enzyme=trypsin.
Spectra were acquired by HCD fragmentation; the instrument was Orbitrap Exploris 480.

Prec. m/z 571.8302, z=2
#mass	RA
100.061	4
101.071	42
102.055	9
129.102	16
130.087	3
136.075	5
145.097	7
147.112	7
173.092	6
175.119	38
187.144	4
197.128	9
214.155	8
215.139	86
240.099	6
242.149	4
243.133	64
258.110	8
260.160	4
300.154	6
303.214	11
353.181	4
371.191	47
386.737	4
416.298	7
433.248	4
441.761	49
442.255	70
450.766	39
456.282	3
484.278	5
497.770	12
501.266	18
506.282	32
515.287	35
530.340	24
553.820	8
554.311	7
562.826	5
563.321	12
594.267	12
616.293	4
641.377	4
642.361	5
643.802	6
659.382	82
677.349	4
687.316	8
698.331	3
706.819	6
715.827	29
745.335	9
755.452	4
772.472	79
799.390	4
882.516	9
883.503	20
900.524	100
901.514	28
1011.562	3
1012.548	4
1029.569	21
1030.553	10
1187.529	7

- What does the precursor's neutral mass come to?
  Computed: 1141.646 Da. Method: (m/z − 1.00728) × 2.

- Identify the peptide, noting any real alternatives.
  LEQIENLKR
How sure: very strong
Not ruled out: nothing close

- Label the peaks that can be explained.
  * 101.071 = imm. Q
* 102.055 = imm. E
* 175.119 = y1
* 214.155 = int(QI-CO)
* 215.139 = a2
* 240.099 = int(EQ-H2O)
* 242.149 = int(QI)
* 243.133 = b2
* 258.110 = int(EQ)
* 303.214 = y2
* 353.181 = b3-H2O
* 371.191 = b3
* 386.737 = y6++
* 416.298 = y3
* 441.761 = y7-H2O++
* 442.255 = y7-NH3++
* 450.766 = y7++
* 456.282 = a4
* 484.278 = b4
* 506.282 = y8-H2O++
* 515.287 = y8++
* 530.340 = y4
* 562.826 = prec-H2O++
* 563.321 = prec-NH3++
* 641.377 = y5-H2O
* 642.361 = y5-NH3
* 659.382 = y5
* 772.472 = y6
* 882.516 = y7-H2O
* 883.503 = y7-NH3
* 900.524 = y7
* 1011.562 = y8-H2O
* 1012.548 = y8-NH3
* 1029.569 = y8